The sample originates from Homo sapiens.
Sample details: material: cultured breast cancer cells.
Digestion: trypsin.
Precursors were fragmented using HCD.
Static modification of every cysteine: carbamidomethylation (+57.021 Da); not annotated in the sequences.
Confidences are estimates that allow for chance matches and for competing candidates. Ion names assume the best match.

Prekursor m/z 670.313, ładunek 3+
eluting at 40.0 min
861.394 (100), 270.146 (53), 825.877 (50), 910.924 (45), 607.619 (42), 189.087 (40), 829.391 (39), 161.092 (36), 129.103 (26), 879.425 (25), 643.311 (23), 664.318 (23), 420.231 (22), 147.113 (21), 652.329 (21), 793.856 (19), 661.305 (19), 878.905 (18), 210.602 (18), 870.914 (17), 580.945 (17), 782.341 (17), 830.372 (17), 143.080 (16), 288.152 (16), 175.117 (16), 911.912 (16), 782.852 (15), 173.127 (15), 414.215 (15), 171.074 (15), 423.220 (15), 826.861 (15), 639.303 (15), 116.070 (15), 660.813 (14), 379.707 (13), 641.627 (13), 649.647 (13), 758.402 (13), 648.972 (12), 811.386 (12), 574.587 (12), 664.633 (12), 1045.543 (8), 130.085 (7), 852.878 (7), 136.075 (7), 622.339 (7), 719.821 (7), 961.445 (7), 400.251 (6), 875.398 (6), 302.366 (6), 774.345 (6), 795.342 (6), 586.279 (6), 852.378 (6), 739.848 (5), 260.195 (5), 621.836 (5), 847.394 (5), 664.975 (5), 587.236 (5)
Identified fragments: 129.10: y1-H2O, 130.09: y1-NH3, 147.11: y1, 161.09: a2, 171.07: b2-H2O, 189.09: b2, 260.20: y2, 270.15: b3-H2O, 288.15: b3, 420.23: y3, 607.62: y15³⁺, 643.31: y10²⁺, 664.32: prec-H2O³⁺, 664.63: prec-NH3³⁺, 795.34: b14²⁺, 825.88: y13²⁺, 829.39: y14-CH4SO²⁺, 847.39: y7-NH3, 852.38: y14-H2O²⁺, 852.88: y14-NH3²⁺, 861.39: y14²⁺, 910.92: y15²⁺, 961.45: y16²⁺
Proposed sequence: STVASM(+15.99)MHRQETVDCLK (low); or STVASMM(+15.99)HRQETVDCLK (low)
The doubt is over which residue is modified.
Protein match: Calcium/calmodulin-dependent protein kinase type II subunit delta (CAMK2D, Q13557)
Organism: Homo sapiens
Neutral mass: 2007.917 Da